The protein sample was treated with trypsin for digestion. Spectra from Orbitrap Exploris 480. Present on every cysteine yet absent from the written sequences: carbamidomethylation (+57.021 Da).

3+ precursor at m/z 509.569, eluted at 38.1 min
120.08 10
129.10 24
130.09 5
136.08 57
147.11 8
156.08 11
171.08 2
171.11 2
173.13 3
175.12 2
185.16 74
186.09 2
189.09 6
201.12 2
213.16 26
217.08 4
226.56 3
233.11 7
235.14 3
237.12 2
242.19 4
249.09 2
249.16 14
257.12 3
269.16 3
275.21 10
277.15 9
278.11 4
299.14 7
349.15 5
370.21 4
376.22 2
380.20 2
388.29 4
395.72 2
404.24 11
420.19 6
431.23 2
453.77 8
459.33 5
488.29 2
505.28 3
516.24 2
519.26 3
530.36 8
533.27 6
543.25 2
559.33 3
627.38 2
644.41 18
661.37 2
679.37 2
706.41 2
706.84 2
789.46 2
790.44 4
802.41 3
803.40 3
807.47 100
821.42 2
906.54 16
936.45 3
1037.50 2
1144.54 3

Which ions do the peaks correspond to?
y1 (147.11) | y4 (488.29) | y5 (559.33) | y6 (706.41) | y7 (821.42) | y8 (936.45) | y9 (1037.50) | y9++ (519.26) | y1-H2O (129.10) | y1-NH3 (130.09) | a2 (299.14) | immonium F (120.08) | immonium Y (136.08)

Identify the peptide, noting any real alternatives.
YYYTDDFAGQRK 0.99